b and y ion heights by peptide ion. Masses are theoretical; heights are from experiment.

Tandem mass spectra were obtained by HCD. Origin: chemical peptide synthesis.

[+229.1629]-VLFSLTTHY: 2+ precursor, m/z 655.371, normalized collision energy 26
182.081 3 y1
319.140 66 y2
329.239 9 b1
420.188 19 y3
442.323 7 b2
521.235 10 y4
564.834 76 b8^2
589.391 7 b3
634.320 2 y5
676.423 14 b4
721.352 3 y6
789.507 25 b5
868.420 4 y7
890.555 52 b6
981.504 10 y8
991.603 100 b7

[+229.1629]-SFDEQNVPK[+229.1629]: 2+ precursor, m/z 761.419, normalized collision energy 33
317.202 11 b1
376.276 8 y1
464.271 6 b2
473.328 100 y2
572.397 8 y3
579.298 37 b3
686.440 6 y4
708.340 14 b4
814.498 7 y5
836.399 12 b5
943.541 14 y6
950.442 44 b6
1049.510 48 b7
1058.568 5 y7
1205.636 5 y8

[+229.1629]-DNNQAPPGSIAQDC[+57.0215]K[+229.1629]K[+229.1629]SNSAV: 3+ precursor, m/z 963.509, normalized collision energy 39
345.197 33 b1
459.240 22 b2
573.283 40 b3
676.392 19 y8^2
701.342 100 b4
733.906 4 y9^2
772.379 90 b5
797.935 3 y10^2
833.453 6 y11^2
834.488 7 y6
869.431 6 b6
933.511 3 y13^2
962.022 3 y14^2
1010.549 13 y15^2
1059.075 21 y16^2
1094.594 2 y17^2
1110.538 5 b9
1351.777 6 y8
1422.718 2 b12
1466.804 3 y9
1665.899 3 y11

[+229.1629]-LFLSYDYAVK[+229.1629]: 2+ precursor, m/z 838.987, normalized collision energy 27
343.254 70 b1
376.276 83 y1
475.344 30 y2
490.323 56 b2
546.381 24 y3
603.407 59 b3
690.439 33 b4
709.445 100 y4
824.472 36 y5
853.502 17 b5
968.529 97 b6
987.535 30 y6
1074.567 60 y7
1131.592 16 b7
1187.651 36 y8
1202.630 28 b8
1301.698 44 b9
1334.719 57 y9

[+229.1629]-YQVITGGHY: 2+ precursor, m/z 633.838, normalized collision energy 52
319.140 7 y2
393.234 56 b1
521.292 100 b2
620.361 29 b3
733.445 6 b4
834.492 2 b5

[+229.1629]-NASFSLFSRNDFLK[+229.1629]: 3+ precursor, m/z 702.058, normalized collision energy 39
344.213 52 b1
376.276 100 y1
415.250 29 b2
489.360 47 y2
502.282 27 b3
511.303 5 y6^2
554.819 6 y7^2
620.338 18 b9^2
628.353 8 y8^2
636.428 79 y3
649.351 21 b4
677.359 8 b10^2
684.896 4 y9^2
728.411 6 y10^2
734.873 87 b11^2
736.383 46 b5
751.455 15 y4
801.946 6 y11^2
808.407 8 b12^2
845.462 12 y12^2
849.467 30 b6
864.949 9 b13^2
865.498 23 y5
880.980 16 y13^2
996.535 9 b7
1083.567 4 b8
1239.668 3 b9

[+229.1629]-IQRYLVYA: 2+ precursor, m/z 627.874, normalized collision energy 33
253.118 48 y2
343.254 100 b1
352.187 3 y3
395.742 10 b4^2
452.284 40 b5^2
471.313 4 b2
501.819 79 b6^2
583.350 84 b7^2
784.435 3 y6
903.561 9 b5
912.494 8 y7
1002.630 19 b6

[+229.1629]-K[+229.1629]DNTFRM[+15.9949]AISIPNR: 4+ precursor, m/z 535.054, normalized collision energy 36
175.119 71 y1
294.218 6 b1^2
351.731 100 b2^2
386.215 71 y3
407.577 41 b6^3
408.753 12 b3^2
456.588 6 b7^3
459.276 35 b4^2
499.299 18 y4
517.962 6 b9^3
532.811 24 b5^2
546.973 24 b10^3
584.667 12 b11^3
586.331 76 y5
655.033 12 b13^3
661.356 35 y11^2
699.415 18 y6
718.377 12 y12^2
770.452 24 y7
819.956 12 b10^2